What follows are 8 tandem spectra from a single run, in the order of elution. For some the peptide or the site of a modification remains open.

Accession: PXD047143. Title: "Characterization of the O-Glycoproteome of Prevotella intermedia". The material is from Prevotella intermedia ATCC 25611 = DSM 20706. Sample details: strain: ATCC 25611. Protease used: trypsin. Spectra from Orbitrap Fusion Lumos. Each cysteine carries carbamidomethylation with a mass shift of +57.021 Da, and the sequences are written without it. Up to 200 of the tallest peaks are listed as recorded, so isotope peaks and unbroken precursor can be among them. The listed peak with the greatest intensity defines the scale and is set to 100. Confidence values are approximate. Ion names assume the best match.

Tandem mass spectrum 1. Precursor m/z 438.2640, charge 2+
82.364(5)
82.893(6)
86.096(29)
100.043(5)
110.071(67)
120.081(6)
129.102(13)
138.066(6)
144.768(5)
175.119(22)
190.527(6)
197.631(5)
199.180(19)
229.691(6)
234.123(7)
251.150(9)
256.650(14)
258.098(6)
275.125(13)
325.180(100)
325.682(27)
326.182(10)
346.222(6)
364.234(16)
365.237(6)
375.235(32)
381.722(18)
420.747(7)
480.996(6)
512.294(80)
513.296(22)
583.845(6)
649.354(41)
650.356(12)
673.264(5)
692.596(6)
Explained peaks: y1 (175.12), y3 (375.24), y4 (512.29), y4++ (256.65), y5 (649.35), y5++ (325.18), y6++ (381.72), b3 (364.23), b4++ (251.15), b3-H2O (346.22), a2 (199.18), int. HH (275.13), Imm-L/I (86.10), Imm-H (110.07), y5++ M+1 (325.68), y5++ M+2 (326.18), b3 M+1 (365.24), y4 M+1 (513.30), y5 M+1 (650.36)
Leading candidate: LLHHSIR
Certainty: 99%

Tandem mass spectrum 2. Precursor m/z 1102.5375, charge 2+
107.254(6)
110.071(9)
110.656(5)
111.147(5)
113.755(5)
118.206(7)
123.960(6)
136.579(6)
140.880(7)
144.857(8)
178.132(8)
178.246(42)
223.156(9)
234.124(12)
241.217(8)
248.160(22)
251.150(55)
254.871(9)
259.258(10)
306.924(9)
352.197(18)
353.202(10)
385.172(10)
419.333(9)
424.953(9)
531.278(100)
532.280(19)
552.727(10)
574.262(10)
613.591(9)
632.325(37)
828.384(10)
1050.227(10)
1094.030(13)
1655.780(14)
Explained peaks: y2 (248.16), y5 (531.28), y6 (632.33), b2 (251.15), b3 (352.20), b17-H2O (1655.78), a2 (223.16), prec-NH3++ (1094.03), int. TPGE (385.17), Imm-H (110.07), y5 M+1 (532.28)
Leading candidate: LHTSNGTTTATESGTITPGETK
Certainty: 60%

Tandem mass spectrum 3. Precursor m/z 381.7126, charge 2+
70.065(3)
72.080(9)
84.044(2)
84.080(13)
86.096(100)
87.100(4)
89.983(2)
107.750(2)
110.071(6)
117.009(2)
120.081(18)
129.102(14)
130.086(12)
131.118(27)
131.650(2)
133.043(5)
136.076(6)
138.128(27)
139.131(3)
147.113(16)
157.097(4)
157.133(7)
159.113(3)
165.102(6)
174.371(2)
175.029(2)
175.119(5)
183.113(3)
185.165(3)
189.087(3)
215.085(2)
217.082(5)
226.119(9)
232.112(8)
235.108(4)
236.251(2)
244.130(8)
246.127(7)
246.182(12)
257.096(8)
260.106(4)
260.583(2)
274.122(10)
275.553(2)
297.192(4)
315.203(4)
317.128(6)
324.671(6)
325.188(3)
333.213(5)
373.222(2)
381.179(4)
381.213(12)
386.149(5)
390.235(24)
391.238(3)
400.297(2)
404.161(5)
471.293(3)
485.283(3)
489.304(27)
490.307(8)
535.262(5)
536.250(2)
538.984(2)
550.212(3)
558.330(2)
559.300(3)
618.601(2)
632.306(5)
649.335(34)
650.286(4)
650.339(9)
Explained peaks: y1 (147.11), y2 (246.18), y3 (333.21), y4 (390.24), y5 (489.30), y6 (649.34), b2 (274.12), y1-H2O (129.10), y1-NH3 (130.09), y3-H2O (315.20), y5-H2O (471.29), y6-NH3 (632.31), a2 (246.13), int. VG (157.10), int. VGS-H2O (226.12), int. CV-CO (232.11), int. VGS (244.13), int. CV (260.11), int. CVG (317.13), int. CVGS (404.16), Imm-V (72.08), Imm-K-NH3 (84.08), Imm-L/I (86.10), Imm-C(cam) (133.04), Imm-L/I M+1 (87.10), y4 M+1 (391.24), y5 M+1 (490.31), y6 M+1 (650.34)
Leading candidate: LCVGSVK
Certainty: 99%

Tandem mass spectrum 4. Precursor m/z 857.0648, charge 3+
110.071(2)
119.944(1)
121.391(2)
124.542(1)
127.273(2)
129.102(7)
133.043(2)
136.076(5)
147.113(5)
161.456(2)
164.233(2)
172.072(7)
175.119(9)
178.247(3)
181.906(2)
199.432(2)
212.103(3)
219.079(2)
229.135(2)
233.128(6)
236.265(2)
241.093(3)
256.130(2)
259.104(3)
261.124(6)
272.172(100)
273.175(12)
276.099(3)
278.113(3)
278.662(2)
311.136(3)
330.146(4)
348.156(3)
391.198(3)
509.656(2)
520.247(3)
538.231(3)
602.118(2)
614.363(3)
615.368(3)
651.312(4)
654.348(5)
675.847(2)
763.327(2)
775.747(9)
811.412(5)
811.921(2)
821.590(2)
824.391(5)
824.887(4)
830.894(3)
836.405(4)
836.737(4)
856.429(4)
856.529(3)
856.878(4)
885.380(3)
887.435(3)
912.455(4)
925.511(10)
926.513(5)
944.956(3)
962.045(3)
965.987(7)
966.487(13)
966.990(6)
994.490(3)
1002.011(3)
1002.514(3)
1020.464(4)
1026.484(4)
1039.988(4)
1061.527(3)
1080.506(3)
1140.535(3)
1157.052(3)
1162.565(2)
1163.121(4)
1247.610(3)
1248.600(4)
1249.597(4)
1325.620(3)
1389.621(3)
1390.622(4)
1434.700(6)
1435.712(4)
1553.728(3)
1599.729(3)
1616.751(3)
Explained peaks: y1 (175.12), y2 (272.17), y5 (614.36), y8 (925.51), y12++ (675.85), y14++ (830.89), y15++ (887.44), b2 (172.07), b3 (259.10), b3-H2O (241.09), int. SPY-H2O (330.15), int. SPY (348.16), int. YNI (391.20), int. PYYN (538.23), int. PYYNI (651.31), int. PVDVKD (654.35), Imm-H (110.07), Imm-Y (136.08), y2 M+1 (273.18), y8 M+1 (926.51)
Leading candidate: GNSPYYNIYM(ox)SNSHPVDVKDPR
Certainty: 90%

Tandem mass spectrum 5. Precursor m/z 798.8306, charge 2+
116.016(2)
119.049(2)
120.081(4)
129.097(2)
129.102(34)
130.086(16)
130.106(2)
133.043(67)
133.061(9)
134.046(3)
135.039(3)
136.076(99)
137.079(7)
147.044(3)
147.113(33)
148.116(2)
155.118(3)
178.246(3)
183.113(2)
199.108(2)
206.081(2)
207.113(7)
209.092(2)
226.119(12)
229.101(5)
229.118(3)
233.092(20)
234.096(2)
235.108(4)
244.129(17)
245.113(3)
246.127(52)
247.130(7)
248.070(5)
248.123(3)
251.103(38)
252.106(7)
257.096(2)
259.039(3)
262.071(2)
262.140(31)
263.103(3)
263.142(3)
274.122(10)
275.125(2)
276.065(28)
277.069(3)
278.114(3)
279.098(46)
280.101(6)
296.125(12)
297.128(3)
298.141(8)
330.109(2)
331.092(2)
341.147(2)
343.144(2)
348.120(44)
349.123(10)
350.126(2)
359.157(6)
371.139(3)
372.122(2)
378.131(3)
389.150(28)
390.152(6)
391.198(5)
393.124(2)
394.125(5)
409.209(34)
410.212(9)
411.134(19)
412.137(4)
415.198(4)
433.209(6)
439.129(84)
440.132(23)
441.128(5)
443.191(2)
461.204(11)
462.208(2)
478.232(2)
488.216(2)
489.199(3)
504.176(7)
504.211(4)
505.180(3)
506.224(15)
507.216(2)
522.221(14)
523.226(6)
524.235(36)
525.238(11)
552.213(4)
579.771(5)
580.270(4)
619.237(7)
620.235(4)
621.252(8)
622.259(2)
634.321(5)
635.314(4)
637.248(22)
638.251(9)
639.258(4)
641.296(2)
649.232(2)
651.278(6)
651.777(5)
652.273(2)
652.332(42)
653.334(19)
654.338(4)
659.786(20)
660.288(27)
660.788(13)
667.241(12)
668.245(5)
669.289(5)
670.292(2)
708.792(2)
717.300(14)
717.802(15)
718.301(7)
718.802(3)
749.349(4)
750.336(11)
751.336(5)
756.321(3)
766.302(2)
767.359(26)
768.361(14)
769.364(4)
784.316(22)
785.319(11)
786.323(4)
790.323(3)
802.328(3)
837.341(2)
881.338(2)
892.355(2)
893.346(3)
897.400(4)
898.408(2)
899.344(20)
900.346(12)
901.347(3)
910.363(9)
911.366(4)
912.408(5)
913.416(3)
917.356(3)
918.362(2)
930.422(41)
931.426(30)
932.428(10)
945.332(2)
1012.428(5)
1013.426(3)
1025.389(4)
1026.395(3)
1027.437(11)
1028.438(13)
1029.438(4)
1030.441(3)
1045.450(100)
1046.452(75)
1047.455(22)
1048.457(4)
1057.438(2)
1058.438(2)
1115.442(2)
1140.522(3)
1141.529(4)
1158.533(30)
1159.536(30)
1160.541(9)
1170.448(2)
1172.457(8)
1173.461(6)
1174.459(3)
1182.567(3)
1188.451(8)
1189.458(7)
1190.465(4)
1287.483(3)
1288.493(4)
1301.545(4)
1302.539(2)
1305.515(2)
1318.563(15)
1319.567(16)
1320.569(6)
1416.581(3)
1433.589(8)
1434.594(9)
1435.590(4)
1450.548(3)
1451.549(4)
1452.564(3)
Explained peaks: y1 (147.11), y2 (262.14), y3 (409.21), y4 (524.24), y5 (652.33), y6 (767.36), y7 (930.42), y8 (1045.45), y9 (1158.53), y9++ (579.77), y10 (1318.56), y10++ (659.79), y11 (1433.59), y11++ (717.30), b2 (279.10), b3 (439.13), b4 (552.21), b5 (667.24), b7 (945.33), b9 (1188.45), b11 (1450.55), y1-H2O (129.10), y1-NH3 (130.09), y2-H2O (244.13), y2-NH3 (245.11), y3-H2O (391.20), y4-H2O (506.22), y5-H2O (634.32), y6-H2O (749.35), y6-NH3 (750.34), y7-H2O (912.41), y8-H2O (1027.44), y9-H2O (1140.52), y10-NH3 (1301.55), y10-NH3++ (651.28), y11-NH3++ (708.79), b5-H2O (649.23), b9-H2O (1170.45), a2 (251.10), a3 (411.13), prec-NH3++ (790.32), int. ID (229.12), int. DF-CO (235.11), int. CI-CO (246.13), int. DC-CO (248.07), int. DF (263.10), int. CI (274.12), int. DC (276.07), int. DKD (359.16), int. DFD (378.13), int. DCI (389.15), int. DYD (394.13), int. DCID (504.18), int. DYDK (522.22), Imm-F (120.08), Imm-C(cam) (133.04), Imm-Y (136.08), y1-H2O M+1 (130.11), Imm-C(cam) M+1 (134.05), Imm-Y M+1 (137.08), y1 M+1 (148.12), int. CI-CO M+1 (247.13), a2 M+1 (252.11), y2 M+1 (263.14), int. CI M+1 (275.13), int. DC M+1 (277.07), b2 M+1 (280.10), int. DCI M+1 (390.15), y3 M+1 (410.21), a3 M+1 (412.14), b3 M+1 (440.13), int. DCID M+1 (505.18), int. DYDK M+1 (523.23), y4 M+1 (525.24), y9++ M+1 (580.27), y10-NH3++ M+1 (651.78), y10-NH3++ M+2 (652.27), y5 M+1 (653.33), y5 M+2 (654.34), y10++ M+1 (660.29), y10++ M+2 (660.79), b5 M+1 (668.25), y11++ M+1 (717.80), y11++ M+2 (718.30), y11++ M+3 (718.80), y6-NH3 M+1 (751.34), y6 M+1 (768.36), y6 M+2 (769.36), y7-H2O M+1 (913.42), y7 M+1 (931.43), y7 M+2 (932.43), y8-H2O M+1 (1028.44), y8-H2O M+2 (1029.44), y8-H2O M+3 (1030.44), y8 M+1 (1046.45), y8 M+2 (1047.46), y8 M+3 (1048.46), y9-H2O M+1 (1141.53), y9 M+1 (1159.54), y9 M+2 (1160.54), b9 M+1 (1189.46), b9 M+2 (1190.47), y10-NH3 M+1 (1302.54), y10 M+1 (1319.57), y10 M+2 (1320.57), y11 M+1 (1434.59), y11 M+2 (1435.59), b11 M+1 (1451.55), b11 M+2 (1452.56)
Leading candidate: YDCIDYDKDFDK
Certainty: 99%

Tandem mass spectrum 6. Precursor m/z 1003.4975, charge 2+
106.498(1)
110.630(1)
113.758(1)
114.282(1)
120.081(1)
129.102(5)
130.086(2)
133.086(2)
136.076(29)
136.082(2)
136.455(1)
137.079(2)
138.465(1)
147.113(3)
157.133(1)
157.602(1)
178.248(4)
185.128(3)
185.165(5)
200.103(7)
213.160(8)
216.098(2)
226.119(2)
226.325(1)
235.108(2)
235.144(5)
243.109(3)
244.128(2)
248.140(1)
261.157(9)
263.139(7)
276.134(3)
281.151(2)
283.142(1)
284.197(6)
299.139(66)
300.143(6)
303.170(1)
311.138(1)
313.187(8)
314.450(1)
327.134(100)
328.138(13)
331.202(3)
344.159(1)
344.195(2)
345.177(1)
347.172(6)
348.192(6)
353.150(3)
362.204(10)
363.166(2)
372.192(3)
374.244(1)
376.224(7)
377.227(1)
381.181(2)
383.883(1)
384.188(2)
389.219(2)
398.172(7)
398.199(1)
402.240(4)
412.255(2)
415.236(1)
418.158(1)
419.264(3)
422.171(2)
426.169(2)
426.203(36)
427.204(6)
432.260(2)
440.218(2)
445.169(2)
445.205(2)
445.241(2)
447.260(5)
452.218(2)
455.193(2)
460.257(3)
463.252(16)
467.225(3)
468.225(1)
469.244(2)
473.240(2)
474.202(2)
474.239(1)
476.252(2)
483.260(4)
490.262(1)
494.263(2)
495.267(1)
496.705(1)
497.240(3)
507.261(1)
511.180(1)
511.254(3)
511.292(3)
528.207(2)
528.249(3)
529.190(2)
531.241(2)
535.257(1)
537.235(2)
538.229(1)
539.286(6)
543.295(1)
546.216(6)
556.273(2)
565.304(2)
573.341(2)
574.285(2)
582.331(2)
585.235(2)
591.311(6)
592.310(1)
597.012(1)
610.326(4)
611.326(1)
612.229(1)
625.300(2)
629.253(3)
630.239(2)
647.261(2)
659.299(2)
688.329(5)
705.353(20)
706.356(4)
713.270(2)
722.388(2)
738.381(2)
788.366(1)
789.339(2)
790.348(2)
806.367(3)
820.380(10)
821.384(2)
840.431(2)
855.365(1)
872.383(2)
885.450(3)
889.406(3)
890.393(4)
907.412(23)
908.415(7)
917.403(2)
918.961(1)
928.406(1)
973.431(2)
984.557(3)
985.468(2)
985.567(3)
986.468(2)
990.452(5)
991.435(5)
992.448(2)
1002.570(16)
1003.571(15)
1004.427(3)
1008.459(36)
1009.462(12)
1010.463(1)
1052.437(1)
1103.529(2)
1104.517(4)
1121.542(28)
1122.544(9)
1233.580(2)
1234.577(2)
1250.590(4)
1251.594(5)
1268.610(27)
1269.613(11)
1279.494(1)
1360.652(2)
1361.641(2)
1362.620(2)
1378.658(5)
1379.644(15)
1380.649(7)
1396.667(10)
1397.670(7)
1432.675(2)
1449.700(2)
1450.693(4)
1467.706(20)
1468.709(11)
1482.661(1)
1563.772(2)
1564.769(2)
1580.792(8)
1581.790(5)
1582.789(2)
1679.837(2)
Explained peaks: y1 (147.11), y2 (261.16), y3 (362.20), y4 (463.25), y5 (591.31), y6 (705.35), y7 (820.38), y8 (907.41), y9 (1008.46), y10 (1121.54), y11 (1268.61), y12 (1396.67), y13 (1467.71), y14 (1580.79), y15++ (840.43), b2 (327.13), b3 (426.20), b4 (539.29), b5 (610.33), b6 (738.38), b7 (885.45), y1-H2O (129.10), y1-NH3 (130.09), y2-NH3 (244.13), y3-H2O (344.20), y3-NH3 (345.18), y4-H2O (445.24), y5-NH3 (574.29), y6-NH3 (688.33), y8-H2O (889.41), y8-NH3 (890.39), y8-H2O++ (445.21), y9-H2O (990.45), y9-NH3 (991.44), y10-H2O (1103.53), y10-NH3 (1104.52), y11-H2O (1250.59), y11-NH3 (1251.59), y12-H2O (1378.66), y12-NH3 (1379.64), y13-H2O (1449.70), y13-NH3 (1450.69), y14-NH3 (1563.77), a2 (299.14), a4 (511.29), a5 (582.33), int. LA-CO (157.13), int. LA (185.13), int. VL-CO (185.17), int. AQ (200.10), int. VL (213.16), int. TN (216.10), int. YV-CO (235.14), int. NQ (243.11), int. QF-CO (248.14), int. YV (263.14), int. QF (276.13), int. VLA (284.20), int. LAQ (313.19), int. NQT (344.16), int. AQF (347.17), int. YVL (376.22), int. QFL (389.22), int. VLAQ (412.26), int. TSDN (418.16), int. SDNQ (445.17), int. YVLA (447.26), int. LAQF (460.26), int. QFLT (490.26), Imm-F (120.08), Imm-Y (136.08), Imm-Y M+1 (137.08), a2 M+1 (300.14), b2 M+1 (328.14), int. YVL M+1 (377.23), b3 M+1 (427.20), y5 M+1 (592.31), b5 M+1 (611.33), y6 M+1 (706.36), y7 M+1 (821.38), y8 M+1 (908.42), y9 M+1 (1009.46), y9 M+2 (1010.46), y10 M+1 (1122.54), y11 M+1 (1269.61), y12-NH3 M+1 (1380.65), y12 M+1 (1397.67), y13 M+1 (1468.71), y14-NH3 M+1 (1564.77), y14 M+1 (1581.79), y14 M+2 (1582.79)
Leading candidate: YYVLAQFLTSDNQTTNK
Certainty: 99%

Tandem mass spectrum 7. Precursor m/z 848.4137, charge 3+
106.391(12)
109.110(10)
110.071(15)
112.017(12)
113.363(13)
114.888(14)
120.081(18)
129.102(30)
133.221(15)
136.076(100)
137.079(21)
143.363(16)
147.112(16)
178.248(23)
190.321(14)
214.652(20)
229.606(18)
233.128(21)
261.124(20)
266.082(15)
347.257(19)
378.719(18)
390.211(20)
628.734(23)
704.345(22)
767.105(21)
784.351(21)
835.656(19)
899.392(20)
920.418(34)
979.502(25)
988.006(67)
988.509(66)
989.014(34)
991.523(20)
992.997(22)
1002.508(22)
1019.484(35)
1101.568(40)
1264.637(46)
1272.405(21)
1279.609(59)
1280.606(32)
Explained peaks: y4 (390.21), y6 (704.35), y8 (920.42), y9 (1019.48), y11 (1279.61), b8 (1002.51), b9 (1101.57), b10 (1264.64), int. YP-CO (233.13), int. YP (261.12), Imm-H (110.07), Imm-F (120.08), Imm-Y (136.08), Imm-Y M+1 (137.08), y11 M+1 (1280.61)
Leading candidate: YLLQHAFEVYPYVESQWAGSR
Certainty: 90%

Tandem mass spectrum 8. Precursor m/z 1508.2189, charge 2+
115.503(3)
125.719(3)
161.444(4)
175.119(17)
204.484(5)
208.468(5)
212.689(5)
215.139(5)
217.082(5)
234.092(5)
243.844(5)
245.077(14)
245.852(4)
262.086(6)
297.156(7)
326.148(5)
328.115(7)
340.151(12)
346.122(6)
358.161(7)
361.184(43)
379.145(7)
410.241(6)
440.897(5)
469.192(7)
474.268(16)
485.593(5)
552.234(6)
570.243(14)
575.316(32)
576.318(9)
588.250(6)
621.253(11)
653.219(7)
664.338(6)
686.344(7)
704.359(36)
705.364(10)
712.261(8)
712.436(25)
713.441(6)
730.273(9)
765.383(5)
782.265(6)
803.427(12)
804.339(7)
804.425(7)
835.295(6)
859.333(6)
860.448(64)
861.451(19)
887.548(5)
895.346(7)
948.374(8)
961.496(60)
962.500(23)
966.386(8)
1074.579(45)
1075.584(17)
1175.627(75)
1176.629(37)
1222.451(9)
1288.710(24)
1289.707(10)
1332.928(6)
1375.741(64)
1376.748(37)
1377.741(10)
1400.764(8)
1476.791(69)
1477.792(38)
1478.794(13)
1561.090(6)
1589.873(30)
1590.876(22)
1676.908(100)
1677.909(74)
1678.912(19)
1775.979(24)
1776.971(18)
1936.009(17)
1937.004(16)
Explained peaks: y1 (175.12), y3 (361.18), y4 (474.27), y5 (575.32), y6 (704.36), y7 (803.43), y8 (860.45), y9 (961.50), y10 (1074.58), y11 (1175.63), y12 (1288.71), y13 (1375.74), y14 (1476.79), y15 (1589.87), y16 (1676.91), y17 (1775.98), y18 (1936.01), b3 (358.16), b5 (588.25), b7 (895.35), b8 (966.39), y6-H2O (686.34), b3-H2O (340.15), b4-H2O (469.19), b5-H2O (570.24), b6-H2O (730.27), b8-H2O (948.37), b10-H2O (1222.45), a2 (215.14), int. DE-CO (217.08), int. TC-CO (234.09), int. DE (245.08), int. TC (262.09), int. DET-H2O (328.12), int. DET (346.12), int. CFA (379.15), y5 M+1 (576.32), y6 M+1 (705.36), y7 M+1 (804.43), y8 M+1 (861.45), y9 M+1 (962.50), y10 M+1 (1075.58), y11 M+1 (1176.63), y12 M+1 (1289.71), y13 M+1 (1376.75), y13 M+2 (1377.74), y14 M+1 (1477.79), y14 M+2 (1478.79), y15 M+1 (1590.88), y16 M+1 (1677.91), y16 M+2 (1678.91), y17 M+1 (1776.97), y18 M+1 (1937.00)
Leading candidate: EIDETCFANCVSLTSLTLTGVETIGER
Certainty: 99%